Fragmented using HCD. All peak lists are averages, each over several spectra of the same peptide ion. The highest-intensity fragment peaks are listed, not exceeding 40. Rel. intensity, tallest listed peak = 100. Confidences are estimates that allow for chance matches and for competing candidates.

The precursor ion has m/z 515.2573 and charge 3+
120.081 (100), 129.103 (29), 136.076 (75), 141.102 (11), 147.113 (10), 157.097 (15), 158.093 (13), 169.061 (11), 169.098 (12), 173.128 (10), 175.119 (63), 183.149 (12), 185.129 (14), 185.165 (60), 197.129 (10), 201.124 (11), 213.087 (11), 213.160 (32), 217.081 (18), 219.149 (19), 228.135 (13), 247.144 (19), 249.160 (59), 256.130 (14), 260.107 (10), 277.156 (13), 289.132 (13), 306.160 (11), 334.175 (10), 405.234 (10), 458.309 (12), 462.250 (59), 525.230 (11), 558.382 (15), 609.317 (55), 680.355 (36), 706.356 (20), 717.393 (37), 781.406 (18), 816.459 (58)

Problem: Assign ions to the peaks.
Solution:
175.119 y1 +R
306.160 y2 +M
462.250 y4 +GV
609.317 y5 +F
680.355 y6 +A
781.406 y7 +T
277.156 b2 +YI
334.175 b3 +G
158.093 y1-NH3
289.132 y2-NH3
249.160 a2
129.103 int GV-CO
157.097 int GV
120.081 immonium F
136.076 immonium Y

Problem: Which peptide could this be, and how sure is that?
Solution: YIGVSNETAFGVMR
Match probability: 0.99
Other contenders: -